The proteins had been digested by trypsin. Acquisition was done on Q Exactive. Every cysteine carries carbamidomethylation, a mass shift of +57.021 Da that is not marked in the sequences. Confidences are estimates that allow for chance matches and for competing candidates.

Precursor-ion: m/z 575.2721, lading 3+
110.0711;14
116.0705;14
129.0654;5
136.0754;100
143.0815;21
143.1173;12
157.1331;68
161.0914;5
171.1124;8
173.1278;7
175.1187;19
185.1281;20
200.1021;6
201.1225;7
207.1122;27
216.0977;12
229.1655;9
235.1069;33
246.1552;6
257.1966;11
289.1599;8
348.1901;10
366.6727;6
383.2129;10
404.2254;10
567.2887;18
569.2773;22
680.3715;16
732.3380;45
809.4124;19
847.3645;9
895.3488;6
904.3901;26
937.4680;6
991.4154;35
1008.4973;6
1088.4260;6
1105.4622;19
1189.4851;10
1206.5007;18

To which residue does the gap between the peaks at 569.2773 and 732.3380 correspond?
The gap equals 163.0607 and corresponds to tyrosine (Y), which has a residue mass of 163.0633.

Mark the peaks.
{"110.07": "immonium H", "136.08": "immonium Y", "143.12": "int AV-CO", "157.13": "a2", "171.11": "int AV", "173.13": "int VT-CO", "175.12": "y1", "185.13": "b2", "201.12": "int VT", "207.11": "int YA-CO", "216.10": "int TN", "235.11": "int YA", "246.16": "y2", "348.19": "b3", "366.67": "y6++", "383.21": "y3", "569.28": "y5", "732.34": "y6", "847.36": "y7", "904.39": "y8", "991.42": "y9", "1088.43": "y10-NH3", "1105.46": "y10", "1189.49": "y11-NH3", "1206.50": "y11"}

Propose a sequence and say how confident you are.
AIYAVTNSGDYGEHAR (99%)